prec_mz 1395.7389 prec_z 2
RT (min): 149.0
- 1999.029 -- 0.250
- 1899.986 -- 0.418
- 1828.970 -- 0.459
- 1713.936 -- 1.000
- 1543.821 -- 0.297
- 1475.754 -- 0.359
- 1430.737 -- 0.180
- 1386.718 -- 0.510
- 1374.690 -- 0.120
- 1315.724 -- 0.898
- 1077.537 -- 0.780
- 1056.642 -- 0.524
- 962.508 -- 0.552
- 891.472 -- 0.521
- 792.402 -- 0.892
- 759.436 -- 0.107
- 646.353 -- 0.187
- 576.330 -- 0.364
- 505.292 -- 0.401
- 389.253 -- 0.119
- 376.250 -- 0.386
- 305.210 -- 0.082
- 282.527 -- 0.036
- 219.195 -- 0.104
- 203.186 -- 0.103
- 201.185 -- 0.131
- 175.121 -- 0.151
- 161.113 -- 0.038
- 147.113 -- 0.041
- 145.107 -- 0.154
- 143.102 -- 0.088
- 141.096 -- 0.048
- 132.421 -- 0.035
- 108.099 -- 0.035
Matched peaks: 1713.936 y17, 1315.724 y13, 792.402 b5, 1077.537 b8, 962.508 b7, 1056.642 y10, 891.472 b6, 1386.718 precursor-H2O++, 1828.970 y18, 1899.986 y19, 505.292 b2, 376.250 b1, 576.330 b3, 1475.754 b12, 1543.821 y15, 646.353 y6, 1430.737 y14, 175.121 y1, 389.253 y3, 759.436 y7
Shortlist:
#1 [iTRAQ8plex]-AEATDVAN[Deamidated]AVLDGSDAILLGAETLR | almost certain, 99%
PTMs: an iTRAQ 8-plex tag on the N-terminus and deamidation on N8
Chemical formula: C112[13C]7H200N31[15N]O44
Calculated mass: 2789.4601 Da
Bond coverage: 15 of 24
Neutral mass: 2789.463 Da

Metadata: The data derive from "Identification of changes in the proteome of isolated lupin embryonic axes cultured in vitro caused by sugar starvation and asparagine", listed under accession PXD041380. The study covers Lupinus albus and Lupinus mutabilis. The study asks how sugar starvation and asparagine feeding change the proteome of lupin embryonic axes, with a focus on lipid breakdown, peroxisomes and autophagy. Embryonic axes of white lupin and Andean lupin were isolated from imbibed seeds and cultured for 96 h in the dark on Heller medium with or without 60 mM sucrose, each with or without 35 mM asparagine. Proteins were compared by multiplexed iTRAQ labelling in three independent experiments. Sample details: material: embryonic axes; time: 96 h in vitro culture; medium: Heller medium. The proteins underwent trypsin digestion. MS used: Q Exactive.